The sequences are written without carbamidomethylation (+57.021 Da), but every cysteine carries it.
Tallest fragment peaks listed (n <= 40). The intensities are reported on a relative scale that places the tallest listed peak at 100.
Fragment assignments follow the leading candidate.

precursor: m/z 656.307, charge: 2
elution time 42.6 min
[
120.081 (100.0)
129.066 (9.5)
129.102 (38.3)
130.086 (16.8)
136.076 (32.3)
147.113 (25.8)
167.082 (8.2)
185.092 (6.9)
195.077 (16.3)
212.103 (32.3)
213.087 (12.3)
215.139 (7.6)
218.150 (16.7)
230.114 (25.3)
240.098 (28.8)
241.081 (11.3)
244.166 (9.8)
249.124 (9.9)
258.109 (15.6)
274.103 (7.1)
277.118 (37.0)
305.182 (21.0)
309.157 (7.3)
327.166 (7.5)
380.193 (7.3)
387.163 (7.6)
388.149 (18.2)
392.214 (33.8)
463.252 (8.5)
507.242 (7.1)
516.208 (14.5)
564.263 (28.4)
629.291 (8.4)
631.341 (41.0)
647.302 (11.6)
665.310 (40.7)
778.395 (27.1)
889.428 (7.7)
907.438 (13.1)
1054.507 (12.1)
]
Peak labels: 147.113 [y1]; 218.150 [y2]; 305.182 [y3]; 392.214 [y4]; 507.242 [y5]; 564.263 [y6]; 665.310 [y7]; 778.395 [y8]; 907.438 [y9]; 1054.507 [y10]; 258.109 [b2]; 647.302 [b5]; 129.102 [y1-H2O]; 130.086 [y1-NH3]; 889.428 [y9-H2O]; 240.098 [b2-H2O]; 241.081 [b2-NH3]; 387.163 [b3-H2O]; 388.149 [b3-NH3]; 516.208 [b4-H2O]; 629.291 [b5-H2O]; 230.114 [a2]; 215.139 [int. LT]; 249.124 [int. EF-CO]; 274.103 [int. TGD]; 277.118 [int. EF]; 120.081 [imm. F]
Top hit: QEFELTGDSSAK (firm)
Mods: none
Elemental formula: C55H86N14O23
Cleavages seen: 10 of 11
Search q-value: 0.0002
Source protein: Methyl-accepting chemotaxis domain protein (TDE_0169, Q73RC1)
Location: 121-132
Organism: Treponema denticola
Observed mass: 1310.599 Da
Order taken from the database: Q1-E2

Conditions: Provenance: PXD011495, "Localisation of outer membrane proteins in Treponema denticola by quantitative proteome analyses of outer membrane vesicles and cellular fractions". Species of origin: Treponema denticola ATCC 35405. Sample details: strain: ATCC 35405. Enzymatic digestion was performed using trypsin. Source instrument: Q Exactive.